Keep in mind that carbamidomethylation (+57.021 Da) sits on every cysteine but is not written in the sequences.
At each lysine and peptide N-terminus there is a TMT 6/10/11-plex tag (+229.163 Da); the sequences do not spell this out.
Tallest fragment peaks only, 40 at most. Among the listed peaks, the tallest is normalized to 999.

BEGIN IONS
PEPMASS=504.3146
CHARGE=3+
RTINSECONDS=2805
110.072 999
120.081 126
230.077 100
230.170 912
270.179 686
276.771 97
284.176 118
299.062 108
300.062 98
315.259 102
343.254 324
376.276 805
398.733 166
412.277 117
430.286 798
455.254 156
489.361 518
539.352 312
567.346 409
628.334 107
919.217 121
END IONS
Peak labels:
376.276: y1 +K
489.361: y2 +L
343.254: b1 +I
430.286: b2 +S
567.346: b3 +H
284.176: b3^2
455.254: b6^2 +LDN
412.277: b2-H2O
315.259: a1
539.352: a3
230.077: int(DN)
110.072: imm H
230.170: whole tag
Match: ISHLDNLLK (0.99)
Molecular formula: C63[13C]8H121N15[15N]2O18 | Calculated monoisotopic mass: 1509.9285 Da | Share of listed intensity explained: 79% | Bonds covered: 6 of 8 | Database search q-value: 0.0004 | Protein: Proteasome activator complex subunit 2 (psme2, Q9PUC4) | Position in protein: 40-48 | Taxon: Danio rerio | Precursor neutral mass: 1509.922 Da | Order not shown by the fragments: L4-N6

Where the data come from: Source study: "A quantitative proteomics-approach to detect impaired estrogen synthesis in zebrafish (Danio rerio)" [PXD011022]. The sample comes from Danio rerio. Experimental condition: material: testis; time: 21 days exposure. Cleavage enzyme: trypsin. Acquisition was done on Q Exactive.